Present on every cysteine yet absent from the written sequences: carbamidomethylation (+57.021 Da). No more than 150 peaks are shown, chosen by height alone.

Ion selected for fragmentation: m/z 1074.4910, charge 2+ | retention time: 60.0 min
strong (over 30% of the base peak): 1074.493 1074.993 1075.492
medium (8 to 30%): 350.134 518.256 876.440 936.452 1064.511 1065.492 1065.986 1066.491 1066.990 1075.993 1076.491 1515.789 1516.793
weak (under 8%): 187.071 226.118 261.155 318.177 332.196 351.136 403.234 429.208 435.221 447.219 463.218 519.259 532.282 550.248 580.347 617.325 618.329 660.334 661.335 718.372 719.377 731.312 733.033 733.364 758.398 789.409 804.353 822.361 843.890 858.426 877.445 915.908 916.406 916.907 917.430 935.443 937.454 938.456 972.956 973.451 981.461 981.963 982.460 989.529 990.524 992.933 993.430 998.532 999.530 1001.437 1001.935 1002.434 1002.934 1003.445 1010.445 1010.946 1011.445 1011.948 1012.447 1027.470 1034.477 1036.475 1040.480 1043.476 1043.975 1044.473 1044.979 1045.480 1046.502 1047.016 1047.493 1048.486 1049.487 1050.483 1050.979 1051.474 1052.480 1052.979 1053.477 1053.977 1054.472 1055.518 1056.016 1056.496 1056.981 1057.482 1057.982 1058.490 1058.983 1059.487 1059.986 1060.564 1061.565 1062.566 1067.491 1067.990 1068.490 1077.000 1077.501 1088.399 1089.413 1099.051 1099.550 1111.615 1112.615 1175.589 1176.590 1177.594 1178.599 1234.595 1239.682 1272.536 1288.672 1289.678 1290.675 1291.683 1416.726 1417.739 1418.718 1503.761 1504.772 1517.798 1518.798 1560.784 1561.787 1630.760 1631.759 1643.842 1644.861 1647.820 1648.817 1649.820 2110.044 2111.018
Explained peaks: y(2) = 261.155, y(3) = 318.177, y(4) = 447.219, y(5) = 518.256, y(6) = 617.325, y(7) = 718.372, y(8) = 789.409, y(9) = 876.440, y(10) = 989.529, y(11) = 1060.564, y(19)²⁺ = 981.461, b(2) = 187.071, b(3) = 350.134, b(4) = 463.218, b(5) = 550.248, b(8) = 822.361, b(9) = 935.443, b(12) = 1272.536, y(4)-H2O = 429.208, y(9)-H2O = 858.426, b(8)-H2O = 804.353, b(9)-H2O = 917.430, a(4) = 435.221, prec-H2O²⁺ = 1065.492, prec²⁺ = 1074.493, b(3) M+1 = 351.136, y(5) M+1 = 519.259, y(6) M+1 = 618.329, y(7) M+1 = 719.377, y(9) M+1 = 877.445, y(19)²⁺ M+1 = 981.963, y(19)²⁺ M+2 = 982.460, y(10) M+1 = 990.524, y(11) M+1 = 1061.565, y(11) M+2 = 1062.566, prec-H2O²⁺ M+1 = 1065.986, prec-H2O²⁺ M+2 = 1066.491, prec-H2O²⁺ M+3 = 1066.990, prec²⁺ M+1 = 1074.993, prec²⁺ M+2 = 1075.492, prec²⁺ M+3 = 1075.993
Candidate: GEYLSGSQLDALSATVAEGNK, carrying a calcium ion in place of two protons (+37.947 Da) at an undetermined site
Estimated probability: 0.90
Source protein: C-phycocyanin beta subunit (cpcB, Q54714)

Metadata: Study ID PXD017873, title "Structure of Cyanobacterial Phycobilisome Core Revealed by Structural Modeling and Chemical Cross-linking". The specimen is from Synechocystis sp. PCC 6803 substr. GT-S. Experimental condition: treatment: BS3 chemical cross-linking. Digestion enzyme: trypsin. Spectra from Q Exactive HF.